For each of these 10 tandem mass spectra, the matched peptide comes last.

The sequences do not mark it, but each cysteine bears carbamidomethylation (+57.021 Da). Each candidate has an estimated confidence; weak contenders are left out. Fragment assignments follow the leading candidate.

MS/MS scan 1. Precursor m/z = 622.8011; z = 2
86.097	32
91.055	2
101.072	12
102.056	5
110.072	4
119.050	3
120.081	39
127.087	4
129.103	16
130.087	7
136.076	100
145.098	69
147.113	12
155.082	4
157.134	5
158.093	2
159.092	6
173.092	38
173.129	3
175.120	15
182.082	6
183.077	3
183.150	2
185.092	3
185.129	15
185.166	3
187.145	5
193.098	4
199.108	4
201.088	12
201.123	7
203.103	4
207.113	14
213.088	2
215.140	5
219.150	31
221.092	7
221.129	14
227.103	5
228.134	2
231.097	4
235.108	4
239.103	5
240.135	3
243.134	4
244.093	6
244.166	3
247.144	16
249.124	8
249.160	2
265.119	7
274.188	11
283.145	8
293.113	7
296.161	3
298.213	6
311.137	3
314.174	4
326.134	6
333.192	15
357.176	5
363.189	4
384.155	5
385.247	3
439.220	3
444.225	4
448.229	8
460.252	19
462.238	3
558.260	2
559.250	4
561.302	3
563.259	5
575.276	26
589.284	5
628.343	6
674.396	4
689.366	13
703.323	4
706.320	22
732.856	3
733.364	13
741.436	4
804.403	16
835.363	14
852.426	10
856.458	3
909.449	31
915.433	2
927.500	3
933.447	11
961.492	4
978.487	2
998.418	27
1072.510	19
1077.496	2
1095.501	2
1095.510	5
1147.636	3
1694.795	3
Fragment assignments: imm(L/I) (86.097), imm(E) (102.056), y1-H2O (129.103), y1-NH3 (130.087), imm(Y) (136.076), a2 (145.098), y1 (147.113), b2-H2O (155.082), imm(W) (159.092), b2 (173.092), y2 (333.192), internal LNE (357.176), internal YGY (384.155), y3-H2O (444.225), y3 (462.238), y4-NH3 (559.250), y5 (689.366), y6 (852.426), y7 (909.449), y8 (1072.510)
Possible sequences:
#1 TAYGYLNEWK: firm, 99%
Mods: none
Monoisotopic mass: 1243.5873 Da
Precursor mass error: +0.2 ppm
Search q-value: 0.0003
Observed mass: 1243.588 Da

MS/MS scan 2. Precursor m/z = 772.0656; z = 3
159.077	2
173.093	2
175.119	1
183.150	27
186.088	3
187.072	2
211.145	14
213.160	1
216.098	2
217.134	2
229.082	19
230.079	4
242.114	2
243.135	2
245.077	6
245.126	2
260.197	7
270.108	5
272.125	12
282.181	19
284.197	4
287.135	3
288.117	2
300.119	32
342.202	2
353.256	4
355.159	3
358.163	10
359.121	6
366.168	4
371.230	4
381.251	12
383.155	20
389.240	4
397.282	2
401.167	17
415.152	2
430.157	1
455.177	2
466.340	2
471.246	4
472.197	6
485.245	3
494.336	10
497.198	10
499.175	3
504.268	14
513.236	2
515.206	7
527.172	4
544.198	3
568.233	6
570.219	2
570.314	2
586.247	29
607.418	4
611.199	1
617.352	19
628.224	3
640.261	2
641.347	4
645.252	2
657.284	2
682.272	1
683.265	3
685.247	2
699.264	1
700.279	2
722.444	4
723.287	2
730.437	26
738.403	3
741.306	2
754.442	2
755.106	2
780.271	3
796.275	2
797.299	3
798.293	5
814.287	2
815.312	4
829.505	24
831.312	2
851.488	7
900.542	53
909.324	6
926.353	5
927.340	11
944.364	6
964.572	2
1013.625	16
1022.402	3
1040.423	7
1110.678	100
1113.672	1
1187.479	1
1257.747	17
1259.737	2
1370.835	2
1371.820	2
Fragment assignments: internal DA-CO (159.077), internal AT (173.093), internal PI-CO (183.150), internal NA (186.088), internal DA (187.072), internal PI (211.145), internal VL (213.160), internal TN (216.098), internal FP-CO (217.134), b2 (229.082), internal ND (230.079), internal EL (243.135), internal DE (245.077), internal FP (245.126), y2 (260.197), internal DAT-H2O (270.108), a3 (272.125), internal PIA (282.181), internal IAV (284.197), internal ATN (287.135), internal DAT (288.117), b3 (300.119), internal LID (342.202), internal DEL (358.163), internal NDE (359.121), y3-H2O (371.230), internal PIAV (381.251), b4-H2O (383.155), y3 (389.240), internal IAVL (397.282), b4 (401.167), internal ANDE (430.157), internal LIDE (471.246), internal PIAVL (494.336), b5-H2O (497.198), y4 (504.268), b5 (515.206), b6-H2O (568.233), b6 (586.247), internal PIAVLI (607.418), y5 (617.352), b7-NH3 (683.265), y6 (730.437), b8-H2O (797.299), b8-NH3 (798.293), b8 (815.312), y7 (829.505), y8 (900.542), b9-H2O (926.353), b9-NH3 (927.340), b9 (944.364), y9 (1013.625), b10-NH3 (1040.423), y10 (1110.678), b11-NH3 (1187.479), y11 (1257.747), y12 (1370.835)
Possible sequences:
#1 [Acetyl]-ADATNANDELFPIAVLIDELK: firm, 99%
Mods: acetylation on the N-terminus
Monoisotopic mass: 2313.1740 Da
Precursor mass error: +0.4 ppm
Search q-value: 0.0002
Observed mass: 2313.175 Da

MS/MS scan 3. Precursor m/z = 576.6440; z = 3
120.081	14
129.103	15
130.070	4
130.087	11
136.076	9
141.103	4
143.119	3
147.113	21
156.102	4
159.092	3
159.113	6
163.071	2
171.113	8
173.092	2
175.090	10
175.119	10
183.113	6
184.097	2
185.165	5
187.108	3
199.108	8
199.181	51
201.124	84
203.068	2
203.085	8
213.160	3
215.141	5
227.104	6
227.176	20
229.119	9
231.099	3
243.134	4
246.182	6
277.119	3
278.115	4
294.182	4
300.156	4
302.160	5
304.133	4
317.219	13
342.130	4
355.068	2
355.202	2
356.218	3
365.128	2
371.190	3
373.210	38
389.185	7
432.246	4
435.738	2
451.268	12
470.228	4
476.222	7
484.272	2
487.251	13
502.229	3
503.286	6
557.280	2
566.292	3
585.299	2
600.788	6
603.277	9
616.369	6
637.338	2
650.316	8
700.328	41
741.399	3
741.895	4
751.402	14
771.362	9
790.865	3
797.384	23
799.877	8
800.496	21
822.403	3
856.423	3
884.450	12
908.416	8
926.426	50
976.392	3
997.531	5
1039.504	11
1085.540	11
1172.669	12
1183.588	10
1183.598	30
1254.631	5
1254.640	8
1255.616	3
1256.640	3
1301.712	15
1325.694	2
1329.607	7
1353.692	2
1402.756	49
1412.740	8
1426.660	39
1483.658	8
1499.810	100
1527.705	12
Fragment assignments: y1-H2O (129.103), y1-NH3 (130.087), y1 (147.113), y3^2 (159.113), a2 (201.124), b2 (229.119), y2 (246.182), internal DAI (300.156), y3 (317.219), internal LADA (371.190), y4 (432.246), internal ETRD (502.229), y5 (503.286), internal PTETR (585.299), y6 (616.369), internal PTETRD (700.328), y14-H2O^2 (741.399), y14-NH3^2 (741.895), y8 (800.496), y11 (1172.669), y12 (1301.712), y13 (1402.756), y14 (1499.810)
Possible sequences:
#1 DLPTETRDAILADAVK: firm, 99%
Mods: none
Monoisotopic mass: 1726.9101 Da
Precursor mass error: +0.0 ppm
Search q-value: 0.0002
Observed mass: 1726.910 Da

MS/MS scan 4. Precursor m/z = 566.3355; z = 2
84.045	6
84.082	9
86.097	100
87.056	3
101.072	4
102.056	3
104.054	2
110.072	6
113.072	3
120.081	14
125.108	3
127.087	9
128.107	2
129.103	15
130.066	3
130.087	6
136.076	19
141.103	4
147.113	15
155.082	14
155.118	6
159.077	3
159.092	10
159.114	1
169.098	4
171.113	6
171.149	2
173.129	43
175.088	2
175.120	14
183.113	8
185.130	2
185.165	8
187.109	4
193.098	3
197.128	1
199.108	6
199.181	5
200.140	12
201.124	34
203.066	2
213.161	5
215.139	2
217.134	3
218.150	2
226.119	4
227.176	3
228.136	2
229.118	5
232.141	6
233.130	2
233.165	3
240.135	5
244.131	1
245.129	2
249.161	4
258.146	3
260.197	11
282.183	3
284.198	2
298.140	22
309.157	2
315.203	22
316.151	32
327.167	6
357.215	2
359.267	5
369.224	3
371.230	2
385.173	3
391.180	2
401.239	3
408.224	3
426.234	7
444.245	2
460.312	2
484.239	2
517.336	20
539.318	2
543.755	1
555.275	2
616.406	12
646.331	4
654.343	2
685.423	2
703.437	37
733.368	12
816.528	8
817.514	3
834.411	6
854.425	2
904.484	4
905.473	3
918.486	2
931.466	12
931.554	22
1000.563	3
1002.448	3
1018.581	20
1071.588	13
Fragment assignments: imm(K-NH3) (84.082), imm(L/I) (86.097), y1-H2O (129.103), y1-NH3 (130.087), y1 (147.113), internal GT (159.077), internal SV-CO (159.114), internal SV-H2O (169.098), a2 (173.129), b2-H2O (183.113), internal VI-CO (185.165), internal SV (187.109), b2 (201.124), internal SD (203.066), internal VI (213.161), internal SVG-H2O (226.119), internal DL (229.118), internal VGT-H2O (240.135), internal SVG (244.131), internal VGT (258.146), y2 (260.197), b3-H2O (298.140), b3 (316.151), internal LSVG (357.215), y3 (359.267), internal GTVI (371.230), y4 (460.312), y5 (517.336), y6 (616.406), b7-H2O (654.343), y7-H2O (685.423), y7 (703.437), y8 (816.528), y9 (931.554), y10-H2O (1000.563), y10 (1018.581)
Possible sequences:
#1 LSDLSVGTVIK: firm, 99%
Mods: none
Monoisotopic mass: 1130.6547 Da
Precursor mass error: +1.6 ppm
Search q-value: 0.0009
Observed mass: 1130.656 Da

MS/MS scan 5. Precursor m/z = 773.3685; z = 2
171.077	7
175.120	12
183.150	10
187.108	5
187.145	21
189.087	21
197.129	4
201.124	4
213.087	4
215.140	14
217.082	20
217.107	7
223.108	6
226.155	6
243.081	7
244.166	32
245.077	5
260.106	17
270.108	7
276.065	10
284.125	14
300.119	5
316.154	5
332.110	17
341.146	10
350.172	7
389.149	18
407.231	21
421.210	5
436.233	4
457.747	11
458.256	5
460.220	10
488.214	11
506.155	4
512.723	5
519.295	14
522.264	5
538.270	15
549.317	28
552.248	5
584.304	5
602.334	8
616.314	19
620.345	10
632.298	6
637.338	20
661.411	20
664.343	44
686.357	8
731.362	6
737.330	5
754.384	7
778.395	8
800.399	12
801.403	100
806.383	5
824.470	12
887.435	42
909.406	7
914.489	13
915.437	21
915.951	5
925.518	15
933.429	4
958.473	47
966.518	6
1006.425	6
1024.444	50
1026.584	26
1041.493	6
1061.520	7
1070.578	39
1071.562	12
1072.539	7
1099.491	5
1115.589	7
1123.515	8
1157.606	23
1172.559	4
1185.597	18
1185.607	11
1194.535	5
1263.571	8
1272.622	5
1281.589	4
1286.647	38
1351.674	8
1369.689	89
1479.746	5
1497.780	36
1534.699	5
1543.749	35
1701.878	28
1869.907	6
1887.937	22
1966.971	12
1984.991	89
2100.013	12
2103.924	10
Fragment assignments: y1 (175.120), b2-NH3 (243.081), b2 (260.106), b3 (389.149), y5 (661.411), y6 (824.470), y7 (925.518), y9 (1157.606), y10 (1286.647)
Possible sequences:
#1 MQEMTTYPILYR: good, 90%
Mods: none
Monoisotopic mass: 1544.7367 Da
Precursor mass error: -9.2 ppm
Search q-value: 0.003
Observed mass: 1544.722 Da

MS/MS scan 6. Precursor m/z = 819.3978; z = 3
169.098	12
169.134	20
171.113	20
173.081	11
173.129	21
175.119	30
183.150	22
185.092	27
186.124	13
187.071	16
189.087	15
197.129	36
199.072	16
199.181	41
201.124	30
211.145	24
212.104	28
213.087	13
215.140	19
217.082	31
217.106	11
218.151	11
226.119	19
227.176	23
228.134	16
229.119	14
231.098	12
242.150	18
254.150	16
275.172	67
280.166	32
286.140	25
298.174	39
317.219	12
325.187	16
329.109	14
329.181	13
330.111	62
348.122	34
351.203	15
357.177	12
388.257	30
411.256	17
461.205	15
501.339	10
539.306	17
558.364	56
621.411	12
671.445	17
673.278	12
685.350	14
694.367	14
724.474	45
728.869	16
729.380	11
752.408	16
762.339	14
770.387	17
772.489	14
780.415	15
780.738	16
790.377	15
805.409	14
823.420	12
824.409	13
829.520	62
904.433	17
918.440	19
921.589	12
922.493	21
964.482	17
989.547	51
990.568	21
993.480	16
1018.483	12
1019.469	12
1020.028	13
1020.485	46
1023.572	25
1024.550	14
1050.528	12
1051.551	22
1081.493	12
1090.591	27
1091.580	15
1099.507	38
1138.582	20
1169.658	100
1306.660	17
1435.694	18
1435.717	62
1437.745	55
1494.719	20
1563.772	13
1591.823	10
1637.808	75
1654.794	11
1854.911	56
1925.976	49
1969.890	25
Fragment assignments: a2 (189.087), b2-H2O (199.072), y2-NH3 (201.124), b2 (217.082), y2 (218.151), internal IGA (242.150), y3 (275.172), internal ASLG (329.181), b3-H2O (330.111), b3 (348.122), y4 (388.257), b4 (461.205), y5 (501.339), y6 (558.364), y7 (671.445), b6-H2O (673.278), b7 (762.339), y8 (772.489), y9 (829.520), y10 (989.547), b10 (1019.469), y11 (1090.591), y13 (1306.660), y15 (1494.719)
Possible sequences:
#1 DTMLTEASLGMDTTCGTLGLIGAK: firm, 99%
Mods: only the fixed ones
Monoisotopic mass: 2455.1644 Da
Precursor mass error: +2.9 ppm
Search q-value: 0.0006
Observed mass: 2455.172 Da

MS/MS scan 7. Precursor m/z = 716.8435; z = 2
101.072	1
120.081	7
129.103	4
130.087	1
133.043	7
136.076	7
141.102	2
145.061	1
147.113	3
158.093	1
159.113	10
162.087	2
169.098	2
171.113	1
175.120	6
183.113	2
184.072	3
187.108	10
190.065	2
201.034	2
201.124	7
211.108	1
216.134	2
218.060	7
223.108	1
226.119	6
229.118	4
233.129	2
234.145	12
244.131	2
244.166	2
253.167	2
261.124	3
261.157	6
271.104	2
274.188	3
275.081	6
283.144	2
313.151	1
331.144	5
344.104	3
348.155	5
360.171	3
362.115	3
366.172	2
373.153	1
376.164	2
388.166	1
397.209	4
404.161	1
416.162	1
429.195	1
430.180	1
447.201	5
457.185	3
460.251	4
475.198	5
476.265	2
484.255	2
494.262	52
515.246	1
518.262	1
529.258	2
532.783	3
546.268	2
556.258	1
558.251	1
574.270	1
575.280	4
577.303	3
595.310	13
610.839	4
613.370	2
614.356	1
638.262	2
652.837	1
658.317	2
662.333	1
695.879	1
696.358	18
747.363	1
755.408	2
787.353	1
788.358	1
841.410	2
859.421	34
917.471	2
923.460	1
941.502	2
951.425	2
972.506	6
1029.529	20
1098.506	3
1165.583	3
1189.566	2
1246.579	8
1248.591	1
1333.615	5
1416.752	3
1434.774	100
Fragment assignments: y1-H2O (129.103), y1-NH3 (130.087), imm(C(cam)) (133.043), imm(Y) (136.076), internal SG (145.061), y1 (147.113), a2 (159.113), b2-H2O (169.098), internal GL (171.113), b2 (187.108), internal GC-CO (190.065), a3 (216.134), internal GC (218.060), b3-H2O (226.119), internal PY-CO (233.129), y2 (234.145), b3 (244.131), internal PY (261.124), internal GCG (275.081), internal CGL (331.144), internal PYS (348.155), internal SGCG (362.115), a4 (376.164), internal GCGL (388.166), y3 (397.209), b4 (404.161), y4 (494.262), a6 (546.268), b6-H2O (556.258), b6 (574.270), y5-H2O (577.303), y5 (595.310), y6 (696.358), y7-H2O (841.410), y7 (859.421), y8 (972.506), y9 (1029.529), y10 (1189.566), y11 (1246.579), y12 (1333.615)
Possible sequences:
#1 VSGCGLYTTPYSK: firm, 99%
Mods: only the fixed ones
Monoisotopic mass: 1431.6704 Da
Precursor mass error: +1.4 ppm
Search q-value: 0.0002
Observed mass: 1431.672 Da

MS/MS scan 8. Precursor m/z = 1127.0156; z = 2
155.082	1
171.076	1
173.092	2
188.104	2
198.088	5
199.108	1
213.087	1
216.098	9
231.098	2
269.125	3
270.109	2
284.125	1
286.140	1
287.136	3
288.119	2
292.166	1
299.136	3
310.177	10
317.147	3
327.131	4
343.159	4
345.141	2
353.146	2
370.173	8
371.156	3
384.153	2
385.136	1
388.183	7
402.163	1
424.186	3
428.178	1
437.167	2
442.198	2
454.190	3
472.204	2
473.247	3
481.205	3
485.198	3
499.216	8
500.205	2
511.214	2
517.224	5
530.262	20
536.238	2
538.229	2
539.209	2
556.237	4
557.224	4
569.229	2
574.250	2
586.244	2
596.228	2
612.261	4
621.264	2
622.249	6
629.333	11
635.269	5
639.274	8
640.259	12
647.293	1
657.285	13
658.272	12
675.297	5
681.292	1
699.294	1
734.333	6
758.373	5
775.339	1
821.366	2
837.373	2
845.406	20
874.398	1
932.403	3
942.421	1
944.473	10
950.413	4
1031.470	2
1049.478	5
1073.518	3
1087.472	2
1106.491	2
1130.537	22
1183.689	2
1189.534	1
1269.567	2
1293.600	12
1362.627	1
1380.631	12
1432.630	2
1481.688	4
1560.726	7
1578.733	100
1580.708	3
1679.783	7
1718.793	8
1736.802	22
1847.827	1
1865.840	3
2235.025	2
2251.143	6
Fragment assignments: b2-H2O (155.082), b2 (173.092), internal TN-CO (188.104), internal TN-H2O (198.088), internal TP (199.108), internal TE-H2O (213.087), internal TN (216.098), internal TE (231.098), b3-H2O (269.125), b3-NH3 (270.109), internal PTS (286.140), b3 (287.136), internal TEG (288.119), y2-H2O (292.166), internal TNT-H2O (299.136), y2 (310.177), internal TNT (317.147), internal NTE-H2O (327.131), internal NTE (345.141), b4-H2O (370.173), b4-NH3 (371.156), b4 (388.183), internal NTEG (402.163), internal SYGE (437.167), b5-H2O (499.216), b5-NH3 (500.205), b5 (517.224), y4 (530.262), b6-H2O (556.237), b6-NH3 (557.224), b6 (574.250), y5 (629.333), internal PTSYGE (635.269), b7-H2O (657.285), b7-NH3 (658.272), b7 (675.297), y6 (758.373), y7 (845.406), b10-H2O (942.421), y8 (944.473), y9 (1073.518), y10 (1130.537), y11 (1293.600), y12-H2O (1362.627), y12 (1380.631), y13 (1481.688), y14-H2O (1560.726), y14 (1578.733), y15 (1679.783), y16-H2O (1718.793), y16 (1736.802), y17-H2O (1847.827), y17 (1865.840)
Possible sequences:
#1 ATNTEGTPTSYGEVSEVGYYK: firm, 99%
Mods: none
Monoisotopic mass: 2252.0121 Da
Precursor mass error: +2.0 ppm
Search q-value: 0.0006
Observed mass: 2252.017 Da

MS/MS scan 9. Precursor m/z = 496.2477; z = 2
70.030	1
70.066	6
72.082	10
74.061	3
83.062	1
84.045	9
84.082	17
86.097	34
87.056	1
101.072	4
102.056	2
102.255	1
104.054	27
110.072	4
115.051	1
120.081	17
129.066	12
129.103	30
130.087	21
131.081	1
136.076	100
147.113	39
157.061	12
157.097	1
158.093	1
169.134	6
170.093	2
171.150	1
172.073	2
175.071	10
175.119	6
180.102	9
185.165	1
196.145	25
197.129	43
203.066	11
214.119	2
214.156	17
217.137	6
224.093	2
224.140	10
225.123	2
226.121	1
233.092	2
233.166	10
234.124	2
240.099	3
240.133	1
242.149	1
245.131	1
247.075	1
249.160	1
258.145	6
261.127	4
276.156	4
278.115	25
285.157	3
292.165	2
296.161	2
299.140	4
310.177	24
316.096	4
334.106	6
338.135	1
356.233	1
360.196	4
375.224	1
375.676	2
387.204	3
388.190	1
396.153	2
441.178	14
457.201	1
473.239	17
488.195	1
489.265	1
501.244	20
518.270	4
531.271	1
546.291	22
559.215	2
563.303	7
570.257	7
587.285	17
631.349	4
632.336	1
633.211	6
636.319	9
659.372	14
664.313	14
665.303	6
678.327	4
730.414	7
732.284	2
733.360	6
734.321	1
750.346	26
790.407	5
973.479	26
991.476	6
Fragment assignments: imm(Q-NH3) (84.045), imm(K-NH3) (84.082), imm(L/I) (86.097), imm(N) (87.056), a1 (101.072), y1-H2O (129.103), y1-NH3 (130.087), imm(Y) (136.076), y1 (147.113), a2 (214.156), b2-H2O (224.140), b2-NH3 (225.123), b2 (242.149), internal YN (278.115), y2-H2O (292.165), y2 (310.177), y5^2 (375.676), b3-H2O (387.204), b3-NH3 (388.190), internal YNY (441.178), y3 (473.239), b4-H2O (501.244), y4-NH3 (570.257), y4 (587.285), b5-H2O (664.313), y5 (750.346)
Possible sequences:
#1 QIYNYYK: firm, 99%
Mods: none
Monoisotopic mass: 990.4811 Da
Precursor mass error: -0.2 ppm
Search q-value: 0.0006
Observed mass: 990.481 Da

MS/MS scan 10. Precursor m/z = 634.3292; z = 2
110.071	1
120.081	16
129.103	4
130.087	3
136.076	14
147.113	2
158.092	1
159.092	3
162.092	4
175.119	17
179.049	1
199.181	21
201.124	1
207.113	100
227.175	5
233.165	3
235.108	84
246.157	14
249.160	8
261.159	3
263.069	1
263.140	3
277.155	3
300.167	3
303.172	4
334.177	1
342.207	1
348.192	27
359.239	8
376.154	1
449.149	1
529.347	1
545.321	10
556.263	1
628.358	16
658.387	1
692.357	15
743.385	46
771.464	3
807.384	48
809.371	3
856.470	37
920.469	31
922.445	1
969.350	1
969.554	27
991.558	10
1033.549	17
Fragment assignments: imm(F) (120.081), y1-NH3 (158.092), imm(W) (159.092), y1 (175.119), internal LI-CO (199.181), a2 (207.113), internal LI (227.175), internal FL-CO (233.165), b2 (235.108), y2 (246.157), internal FL (261.159), internal DM[Oxidation] (263.069), b3 (348.192), y3 (359.239), internal IDM[Oxidation] (376.154), internal DM[Oxidation]W (449.149), y4 (545.321), y5-CH4SO (628.358), y5 (692.357), y6-CH4SO (743.385), y6 (807.384), y7-CH4SO (856.470), y7 (920.469), y8-CH4SO (969.554), y8 (1033.549)
Possible sequences:
#1 SFLIDM[Oxidation]WLAR: firm, 99%
Mods: oxidation on M6
Monoisotopic mass: 1266.6431 Da
Precursor mass error: +0.6 ppm
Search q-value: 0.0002
Observed mass: 1266.644 Da

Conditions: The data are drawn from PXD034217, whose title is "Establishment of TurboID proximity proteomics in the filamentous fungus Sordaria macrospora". The sample material stems from Sordaria macrospora. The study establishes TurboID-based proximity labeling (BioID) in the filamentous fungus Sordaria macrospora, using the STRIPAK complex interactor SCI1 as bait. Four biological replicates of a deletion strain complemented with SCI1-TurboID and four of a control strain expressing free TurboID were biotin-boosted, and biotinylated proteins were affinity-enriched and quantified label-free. Peptides were generated by digestion with trypsin. The peptides were measured on Q Exactive HF. Multiply charged fragments may be listed at their singly charged m/z, since the data were charge-deconvoluted.